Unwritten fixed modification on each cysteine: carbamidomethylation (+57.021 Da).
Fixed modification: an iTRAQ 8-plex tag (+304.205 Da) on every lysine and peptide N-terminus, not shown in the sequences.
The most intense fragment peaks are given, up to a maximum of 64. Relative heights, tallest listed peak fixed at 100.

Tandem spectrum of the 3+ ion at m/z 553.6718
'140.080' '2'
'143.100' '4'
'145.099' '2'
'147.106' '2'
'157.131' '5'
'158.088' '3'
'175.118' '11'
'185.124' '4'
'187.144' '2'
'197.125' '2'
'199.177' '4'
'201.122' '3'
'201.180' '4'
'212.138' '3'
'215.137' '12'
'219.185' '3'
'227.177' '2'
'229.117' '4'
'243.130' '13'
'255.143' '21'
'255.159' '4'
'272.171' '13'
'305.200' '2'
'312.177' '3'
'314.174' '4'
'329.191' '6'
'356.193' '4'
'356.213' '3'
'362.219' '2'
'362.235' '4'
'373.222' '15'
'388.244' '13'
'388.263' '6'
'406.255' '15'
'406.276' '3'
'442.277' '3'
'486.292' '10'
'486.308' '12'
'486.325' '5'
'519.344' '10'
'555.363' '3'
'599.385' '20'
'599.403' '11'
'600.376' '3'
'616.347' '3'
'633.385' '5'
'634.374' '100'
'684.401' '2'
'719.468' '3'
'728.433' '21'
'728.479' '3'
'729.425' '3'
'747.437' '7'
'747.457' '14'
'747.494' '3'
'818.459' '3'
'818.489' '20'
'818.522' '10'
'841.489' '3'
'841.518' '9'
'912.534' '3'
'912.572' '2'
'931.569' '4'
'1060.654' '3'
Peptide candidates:
* TIDIALELITPR (very strong, 99%)
Chemical formula: C68[13C]7H131N18[15N]O22; Calculated monoisotopic mass: 1657.9921 Da; Share of listed intensity explained: 63%; Bond coverage: 11 of 11
Identified fragments:
175.12 y1
272.17 y2
373.22 y3
486.31 y4
599.39 y5
728.43 y6
841.52 y7
912.53 y8
406.26 b1
519.34 b2
634.37 b3
747.46 b4
818.49 b5
931.57 b6
255.14 y2-NH3
356.19 y3-NH3
187.14 int IT-CO
201.12 int ID-CO
215.14 int IT
227.18 int LI
229.12 int ID

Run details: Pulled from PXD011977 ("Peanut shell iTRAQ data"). The origin of the sample is Arachis hypogaea. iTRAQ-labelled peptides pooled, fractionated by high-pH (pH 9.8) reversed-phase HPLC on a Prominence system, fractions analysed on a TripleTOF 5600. Conditions of this sample: run type: fraction series; material: shell; extract: high-pH reversed-phase peptide fraction; itraq channels: mixed treatment conditions. The proteins were cleaved with trypsin. What were the spectra measured on? TripleTOF 5600.